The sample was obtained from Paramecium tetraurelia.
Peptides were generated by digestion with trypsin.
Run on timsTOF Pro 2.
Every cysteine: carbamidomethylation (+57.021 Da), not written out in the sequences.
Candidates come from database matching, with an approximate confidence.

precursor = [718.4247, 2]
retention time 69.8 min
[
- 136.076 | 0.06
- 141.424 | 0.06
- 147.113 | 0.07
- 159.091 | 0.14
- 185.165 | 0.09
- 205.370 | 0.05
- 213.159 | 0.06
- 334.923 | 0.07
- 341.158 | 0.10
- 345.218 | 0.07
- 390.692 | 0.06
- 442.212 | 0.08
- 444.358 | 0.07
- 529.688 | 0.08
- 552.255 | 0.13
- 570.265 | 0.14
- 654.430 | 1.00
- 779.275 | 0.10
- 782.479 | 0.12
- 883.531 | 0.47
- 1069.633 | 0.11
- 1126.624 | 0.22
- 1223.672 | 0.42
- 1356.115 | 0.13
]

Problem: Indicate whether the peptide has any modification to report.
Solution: No reportable modification.

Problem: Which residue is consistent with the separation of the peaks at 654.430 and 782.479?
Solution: The residue mass of glutamine (Q) is 128.059, which matches the gap of 128.049.

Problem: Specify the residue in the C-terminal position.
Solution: That is arginine (R).

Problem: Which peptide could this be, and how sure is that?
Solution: LVPGWTQPIVIGR, very strong, 99%

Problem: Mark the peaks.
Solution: 345.218 [y3] | 654.430 [y6] | 782.479 [y7] | 883.531 [y8] | 1069.633 [y9] | 1126.624 [y10] | 1223.672 [y11] | 213.159 [b2] | 185.165 [a2] | 341.158 [PGW internal] | 570.265 [PGWTQ internal] | 159.091 [immonium W]

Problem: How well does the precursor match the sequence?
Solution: Expected m/z 718.4246; deviation +0.1 ppm.

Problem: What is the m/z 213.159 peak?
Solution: That's b2 at m/z 213.159, in other words the first 2 residues (LV), charge 1+.

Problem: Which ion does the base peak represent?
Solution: For m/z 654.430, the assignment is y6: the last 6 residues (PIVIGR), charge 1+.